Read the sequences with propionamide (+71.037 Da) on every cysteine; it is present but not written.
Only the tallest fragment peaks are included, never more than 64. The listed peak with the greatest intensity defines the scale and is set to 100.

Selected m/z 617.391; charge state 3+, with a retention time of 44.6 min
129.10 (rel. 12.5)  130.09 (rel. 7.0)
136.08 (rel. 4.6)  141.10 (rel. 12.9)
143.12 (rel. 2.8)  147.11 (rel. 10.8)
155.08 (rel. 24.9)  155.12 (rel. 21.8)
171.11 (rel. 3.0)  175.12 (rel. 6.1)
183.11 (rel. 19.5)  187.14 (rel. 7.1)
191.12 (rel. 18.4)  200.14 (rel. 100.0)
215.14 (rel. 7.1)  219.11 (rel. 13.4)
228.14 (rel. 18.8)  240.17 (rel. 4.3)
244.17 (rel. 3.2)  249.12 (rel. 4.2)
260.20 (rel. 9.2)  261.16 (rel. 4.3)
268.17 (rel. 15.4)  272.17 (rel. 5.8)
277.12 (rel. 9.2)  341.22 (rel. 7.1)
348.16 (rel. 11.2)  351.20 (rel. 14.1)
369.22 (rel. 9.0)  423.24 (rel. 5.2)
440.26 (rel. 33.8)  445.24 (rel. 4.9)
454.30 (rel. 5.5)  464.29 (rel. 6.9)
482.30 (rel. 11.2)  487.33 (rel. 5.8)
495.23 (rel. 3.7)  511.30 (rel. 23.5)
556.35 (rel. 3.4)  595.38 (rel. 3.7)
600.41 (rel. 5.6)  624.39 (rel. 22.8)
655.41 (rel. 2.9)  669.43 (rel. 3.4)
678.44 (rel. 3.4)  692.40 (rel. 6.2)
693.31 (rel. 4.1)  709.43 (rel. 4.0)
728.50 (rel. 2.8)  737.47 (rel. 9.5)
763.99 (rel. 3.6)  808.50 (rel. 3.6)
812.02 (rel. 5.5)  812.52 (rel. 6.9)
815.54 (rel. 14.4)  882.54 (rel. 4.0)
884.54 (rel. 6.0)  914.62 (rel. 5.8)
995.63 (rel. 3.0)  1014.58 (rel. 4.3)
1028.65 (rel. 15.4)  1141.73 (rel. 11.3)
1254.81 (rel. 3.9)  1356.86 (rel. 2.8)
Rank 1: NIPGITLLNVSKLNILK
Estimated confidence: 0.99
Elemental formula: C85H152N22O23
Theoretical neutral mass: 1849.1401 Da
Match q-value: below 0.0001
Protein: Large ribosomal subunit protein uL4 (RPL4, P36578)
Protein positions: 223-239
Marked peaks: 147.11 = y1, 260.20 = y2, 187.14 = y3 2+, 487.33 = y4, 244.17 = y4 2+, 600.41 = y5, 728.50 = y6, 815.54 = y7, 1028.65 = y9, 1141.73 = y10, 1254.81 = y11, 678.44 = y12 2+, 812.02 = y15 2+, 228.14 = b2, 709.43 = b7, 129.10 = y1-H2O, 130.09 = y1-NH3, 669.43 = y12-H2O 2+, 692.40 = b7-NH3, 200.14 = a2, 268.17 = internal-IPG, 341.22 = internal-LLN, 369.22 = internal-PGIT, 454.30 = internal-LNIL, 482.30 = internal-PGITL, 595.38 = internal-PGITLL, 812.52 = y15 2+ 13C

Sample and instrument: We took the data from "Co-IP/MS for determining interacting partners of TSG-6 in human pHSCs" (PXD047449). Taxonomy: Homo sapiens. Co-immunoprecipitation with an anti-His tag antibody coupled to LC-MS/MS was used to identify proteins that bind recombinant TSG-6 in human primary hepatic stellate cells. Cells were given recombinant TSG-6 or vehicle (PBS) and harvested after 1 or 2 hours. The sample was digested using trypsin. Which instrument and fragmentation? Orbitrap Fusion and HCD.